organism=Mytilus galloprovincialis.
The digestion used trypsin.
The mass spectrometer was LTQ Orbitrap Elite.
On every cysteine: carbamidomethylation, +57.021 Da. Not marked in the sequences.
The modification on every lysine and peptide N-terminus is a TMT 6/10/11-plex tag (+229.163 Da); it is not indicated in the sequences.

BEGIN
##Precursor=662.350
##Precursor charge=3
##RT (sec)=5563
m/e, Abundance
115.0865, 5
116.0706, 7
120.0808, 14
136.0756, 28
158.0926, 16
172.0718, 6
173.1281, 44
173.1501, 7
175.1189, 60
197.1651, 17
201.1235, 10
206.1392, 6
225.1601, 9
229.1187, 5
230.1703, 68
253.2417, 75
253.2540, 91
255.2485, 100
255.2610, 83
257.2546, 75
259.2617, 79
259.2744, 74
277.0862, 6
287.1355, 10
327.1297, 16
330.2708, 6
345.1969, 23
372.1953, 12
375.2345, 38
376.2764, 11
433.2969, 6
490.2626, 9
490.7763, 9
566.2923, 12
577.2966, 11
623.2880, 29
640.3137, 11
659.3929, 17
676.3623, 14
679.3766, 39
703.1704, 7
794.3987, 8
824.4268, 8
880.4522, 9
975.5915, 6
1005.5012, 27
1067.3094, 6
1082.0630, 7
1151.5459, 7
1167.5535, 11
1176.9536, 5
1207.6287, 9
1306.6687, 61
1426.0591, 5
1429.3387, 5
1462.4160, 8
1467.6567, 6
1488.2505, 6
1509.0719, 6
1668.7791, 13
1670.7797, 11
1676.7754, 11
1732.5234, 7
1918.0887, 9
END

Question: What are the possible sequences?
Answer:
- DYDKPNDIYVER | 0.99

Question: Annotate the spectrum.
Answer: {"imm Y": 136.08, "y1-NH3+": 158.09, "y1+": 175.12, "intact tag": 230.17, "y2-NH3+": 287.14, "int PND": 327.13, "b1+": 345.20, "b4++": 490.78, "y4+": 566.29, "b3+": 623.29, "y5+": 679.38, "y6+": 794.40, "y8+": 1005.50, "b7+": 1306.67}

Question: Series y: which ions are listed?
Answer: y1, y4, y5, y6 and y8.